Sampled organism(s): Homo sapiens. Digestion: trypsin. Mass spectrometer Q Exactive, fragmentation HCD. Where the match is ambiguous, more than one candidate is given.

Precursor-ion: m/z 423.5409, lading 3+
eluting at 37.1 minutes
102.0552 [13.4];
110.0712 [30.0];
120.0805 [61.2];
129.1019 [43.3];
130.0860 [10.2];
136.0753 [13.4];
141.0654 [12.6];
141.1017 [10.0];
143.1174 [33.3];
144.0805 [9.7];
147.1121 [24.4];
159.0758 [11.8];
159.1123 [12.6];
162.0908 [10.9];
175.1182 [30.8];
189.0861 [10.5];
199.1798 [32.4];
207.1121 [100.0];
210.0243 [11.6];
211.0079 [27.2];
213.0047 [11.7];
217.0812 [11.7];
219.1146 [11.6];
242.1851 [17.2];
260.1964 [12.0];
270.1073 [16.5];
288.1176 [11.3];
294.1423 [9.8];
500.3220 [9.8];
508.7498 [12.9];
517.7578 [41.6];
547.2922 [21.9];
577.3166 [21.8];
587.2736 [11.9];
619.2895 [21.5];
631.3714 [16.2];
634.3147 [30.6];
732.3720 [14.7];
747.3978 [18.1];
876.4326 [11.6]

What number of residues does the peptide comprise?
The peptide is 11 residues long.

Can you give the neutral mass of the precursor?
1267.601 Da, calculated as (m/z − 1.00728) × 3.

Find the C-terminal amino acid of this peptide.
R, that is, arginine.

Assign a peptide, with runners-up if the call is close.
SFGTELSKEDR - 99%

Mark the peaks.
y1 175.1182, y5 634.3147, y6 747.3978, y7 876.4326, y9^2+ 517.7578, y9-H2O^2+ 508.7498, a2 207.1121, int(GTE-H2O) 270.1073, int(GTE) 288.1176, E immonium 102.0552, F immonium 120.0805

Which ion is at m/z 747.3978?
m/z: 747.3978 | Ion: y6 | Description: the last 6 residues (LSKEDR), charge 1+

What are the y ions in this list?
y1, y5, y6, y7 and y9.

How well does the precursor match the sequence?
A theoretical m/z of 423.5421 puts the error at -2.8 ppm.

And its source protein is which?
V-type proton ATPase subunit d 1 (ATP6V0D1, P61421), residues 227 to 237; number of other genes with the same peptide: 1.